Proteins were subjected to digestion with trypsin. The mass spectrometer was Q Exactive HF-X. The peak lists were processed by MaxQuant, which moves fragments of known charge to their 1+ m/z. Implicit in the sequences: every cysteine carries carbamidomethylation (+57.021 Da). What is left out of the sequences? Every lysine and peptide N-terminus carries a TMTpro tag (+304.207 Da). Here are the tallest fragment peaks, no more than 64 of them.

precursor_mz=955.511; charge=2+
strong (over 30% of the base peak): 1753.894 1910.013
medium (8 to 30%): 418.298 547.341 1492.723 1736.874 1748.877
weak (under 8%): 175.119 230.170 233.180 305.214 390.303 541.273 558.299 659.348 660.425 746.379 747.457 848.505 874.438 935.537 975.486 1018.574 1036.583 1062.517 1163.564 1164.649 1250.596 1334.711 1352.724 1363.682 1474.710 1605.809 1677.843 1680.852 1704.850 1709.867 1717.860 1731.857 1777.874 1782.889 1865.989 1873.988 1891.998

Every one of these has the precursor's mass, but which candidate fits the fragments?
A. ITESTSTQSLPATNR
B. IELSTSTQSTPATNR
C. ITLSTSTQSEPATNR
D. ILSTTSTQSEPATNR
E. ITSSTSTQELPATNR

B = IELSTSTQSTPATNR.

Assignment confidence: confident
What each peak is: [(175.12, "y1"), (558.30, "y5"), (659.35, "y6"), (746.38, "y7"), (874.44, "y8"), (975.49, "y9"), (1062.52, "y10"), (1163.56, "y11"), (1250.60, "y12"), (1363.68, "y13"), (1492.72, "y14"), (418.30, "b1"), (547.34, "b2"), (660.43, "b3"), (747.46, "b4"), (848.51, "b5"), (935.54, "b6"), (1036.58, "b7"), (1164.65, "b8"), (1352.72, "b10"), (541.27, "y5-NH3"), (1474.71, "y14-H2O"), (1018.57, "b7-H2O"), (1334.71, "b10-H2O"), (390.30, "a1"), (1910.01, "precursor"), (305.21, "cleaved tag")]